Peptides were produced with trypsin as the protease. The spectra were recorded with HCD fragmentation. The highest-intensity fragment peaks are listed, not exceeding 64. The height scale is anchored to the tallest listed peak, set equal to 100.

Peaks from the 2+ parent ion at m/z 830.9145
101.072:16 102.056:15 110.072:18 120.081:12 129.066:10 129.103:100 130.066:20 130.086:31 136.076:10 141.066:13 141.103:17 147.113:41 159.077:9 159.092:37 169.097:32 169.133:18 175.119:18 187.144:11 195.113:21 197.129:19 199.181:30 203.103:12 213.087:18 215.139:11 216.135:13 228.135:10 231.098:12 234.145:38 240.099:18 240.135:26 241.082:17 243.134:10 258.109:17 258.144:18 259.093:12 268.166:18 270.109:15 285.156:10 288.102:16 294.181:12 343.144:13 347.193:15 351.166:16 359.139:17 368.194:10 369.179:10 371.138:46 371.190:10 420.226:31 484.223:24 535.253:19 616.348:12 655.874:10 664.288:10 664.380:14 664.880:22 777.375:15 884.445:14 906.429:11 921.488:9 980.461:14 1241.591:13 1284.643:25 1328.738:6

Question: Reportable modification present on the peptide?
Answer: None.

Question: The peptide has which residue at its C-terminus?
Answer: Lysine, written K.

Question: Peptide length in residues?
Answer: It contains 13 residues.

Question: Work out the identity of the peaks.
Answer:
* 129.103 = y1-H2O
* 147.113 = y1
* 234.145 = y2
* 159.092 = immonium W
* 420.226 = y3
* 130.086 = y1-NH3
* 240.135 = b2-H2O
* 535.253 = y4
* 258.144 = b2
* 101.072 = immonium Q
* 102.056 = immonium E
* 777.375 = y6
* 884.445 = b7
* 1241.591 = b10
* 216.135 = y2-H2O
* 906.429 = y7
* 369.179 = b3-NH3
* 368.194 = b3-H2O
* 371.190 = int(EQL)
* 664.288 = y5

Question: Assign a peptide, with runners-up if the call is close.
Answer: {"KEQLQQEIEDWSK": 0.99}

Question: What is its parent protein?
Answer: Transport and Golgi organization protein 1 homolog (MIA3, Q5JRA6), residues 1360 to 1372.

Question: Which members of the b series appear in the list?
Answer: b2, b7 and b10.

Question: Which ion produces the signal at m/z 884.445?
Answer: m/z 884.445 is identified as b7, representing the first 7 residues (KEQLQQE), charge 1+.